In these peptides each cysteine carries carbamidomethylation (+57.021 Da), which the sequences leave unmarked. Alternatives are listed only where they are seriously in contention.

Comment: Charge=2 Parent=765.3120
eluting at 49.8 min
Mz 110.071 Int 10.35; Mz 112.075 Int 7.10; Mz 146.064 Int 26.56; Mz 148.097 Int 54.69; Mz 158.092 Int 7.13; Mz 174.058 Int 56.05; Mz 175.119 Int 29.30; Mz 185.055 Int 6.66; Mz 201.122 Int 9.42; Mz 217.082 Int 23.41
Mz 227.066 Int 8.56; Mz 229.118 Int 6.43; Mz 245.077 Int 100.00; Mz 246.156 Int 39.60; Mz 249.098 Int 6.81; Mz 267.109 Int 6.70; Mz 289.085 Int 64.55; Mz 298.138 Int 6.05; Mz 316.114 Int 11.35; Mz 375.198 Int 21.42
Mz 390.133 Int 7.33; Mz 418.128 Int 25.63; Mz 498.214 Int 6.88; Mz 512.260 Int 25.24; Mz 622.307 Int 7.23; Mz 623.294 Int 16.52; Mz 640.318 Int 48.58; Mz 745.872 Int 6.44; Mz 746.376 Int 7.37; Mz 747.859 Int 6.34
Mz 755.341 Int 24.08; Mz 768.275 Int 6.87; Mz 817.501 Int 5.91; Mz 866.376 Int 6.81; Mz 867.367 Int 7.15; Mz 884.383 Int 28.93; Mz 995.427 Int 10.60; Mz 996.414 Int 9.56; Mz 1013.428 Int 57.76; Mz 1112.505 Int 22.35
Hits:
1. [Acetyl]-MDEVEEDQHEAR | 99%
Mods: acetylation on the N-terminus
Calculated monoisotopic mass: 1528.6100 Da
Precursor mass error: -0.4 ppm
Matched intensity: 85%
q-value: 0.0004
Order not fixed by the main ion series: none
Identified fragments:
m/z 110.071: imm(H)
m/z 146.064: a1
m/z 158.092: y1-NH3
m/z 174.058: b1
m/z 175.119: y1
m/z 201.122: int. EV-CO
m/z 217.082: int. DE-CO
m/z 227.066: int. DE-H2O
m/z 229.118: int. EV
m/z 245.077: int. DE
m/z 246.156: y2
m/z 249.098: int. HE-H2O
m/z 267.109: int. HE
m/z 289.085: b2
m/z 375.198: y3
m/z 390.133: a3
m/z 418.128: b3
m/z 498.214: y8-H2O^2
m/z 512.260: y4
m/z 622.307: y5-H2O
m/z 623.294: y5-NH3
m/z 640.318: y5
m/z 755.341: y6
m/z 866.376: y7-H2O
m/z 867.367: y7-NH3
m/z 884.383: y7
m/z 995.427: y8-H2O
m/z 1013.428: y8
m/z 1112.505: y9

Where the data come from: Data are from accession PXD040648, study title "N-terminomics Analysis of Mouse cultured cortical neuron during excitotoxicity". The analysed material came from Mus musculus. RIPA lysates, acetone precipitation, reduction/alkylation, light/heavy formaldehyde dimethylation, 1:1 mixing, trypsin digestion, polyglycerol-aldehyde negative selection of N-terminal peptides (TAILS), SDB-RPS desalting, fractionation, LC-MS/MS on LTQ-Orbitrap. Recorded for this sample: strain: C57BL/6; material: primary cortical neurons (embryonic, 7 days in vitro); medium: neurobasal medium with B27; extract: N-terminal peptide enrichment (TAILS); fraction: fraction 1. The sample was digested using trypsin. Tandem mass spectra were obtained on LTQ Orbitrap by means of HCD fragmentation.